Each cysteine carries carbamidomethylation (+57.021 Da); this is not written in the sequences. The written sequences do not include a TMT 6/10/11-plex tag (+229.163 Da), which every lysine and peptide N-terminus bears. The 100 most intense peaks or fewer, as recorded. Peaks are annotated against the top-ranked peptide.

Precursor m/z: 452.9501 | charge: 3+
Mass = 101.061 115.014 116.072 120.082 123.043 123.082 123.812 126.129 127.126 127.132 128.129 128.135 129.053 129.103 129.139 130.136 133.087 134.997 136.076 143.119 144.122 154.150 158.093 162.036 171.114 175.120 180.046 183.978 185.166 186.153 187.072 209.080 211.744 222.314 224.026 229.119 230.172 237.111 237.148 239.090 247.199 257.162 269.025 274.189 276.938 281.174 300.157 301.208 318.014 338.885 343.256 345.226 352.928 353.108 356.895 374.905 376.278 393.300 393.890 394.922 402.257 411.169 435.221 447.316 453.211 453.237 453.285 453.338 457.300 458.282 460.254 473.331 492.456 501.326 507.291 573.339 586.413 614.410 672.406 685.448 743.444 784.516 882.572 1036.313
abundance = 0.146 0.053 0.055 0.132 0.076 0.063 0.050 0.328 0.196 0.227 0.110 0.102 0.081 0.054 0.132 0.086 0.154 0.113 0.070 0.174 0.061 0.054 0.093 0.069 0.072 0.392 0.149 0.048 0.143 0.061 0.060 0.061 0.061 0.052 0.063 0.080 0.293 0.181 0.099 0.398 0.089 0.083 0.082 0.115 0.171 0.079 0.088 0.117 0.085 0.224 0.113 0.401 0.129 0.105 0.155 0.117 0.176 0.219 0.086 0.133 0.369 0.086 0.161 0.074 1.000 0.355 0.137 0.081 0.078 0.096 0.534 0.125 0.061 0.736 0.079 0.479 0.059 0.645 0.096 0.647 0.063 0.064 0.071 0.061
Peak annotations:
- 175.120: y1
- 274.189: y2
- 345.226: y3
- 460.254: y4
- 573.339: y5
- 672.406: y6
- 743.444: y7
- 301.208: b1
- 402.257: b2
- 501.326: b3
- 614.410: b4
- 685.448: b5
- 784.516: b6
- 158.093: y1-NH3
- 257.162: y2-NH3
- 473.331: a3
- 586.413: a4
- 143.119: AV-CO internal
- 171.114: AV internal
- 187.072: DA internal
- 229.119: LD internal
- 300.157: LDA internal
- 230.172: intact tag
- 126.129: reporter
- 127.126: reporter
- 127.132: reporter
- 128.129: reporter
- 128.135: reporter
- 129.139: reporter
- 130.136: reporter
Top hit: ATVLAVLDAVR
Est. probability: 99%
Next best: none in contention
Precursor mass error: -4.0 ppm; Bonds covered: 10 of 10; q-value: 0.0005; From protein: DNA topoisomerase 4 subunit A (parC, Q0K8C4); Location: 307-317; Taxon: Cupriavidus necator; Measured neutral mass: 1355.828 Da; Order taken from the database: none

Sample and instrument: Organism of origin: Cupriavidus necator H16. Digestion: trypsin. Instrument | Q Exactive. Where isotope peaks gave a fragment's charge, it was converted to its singly charged m/z.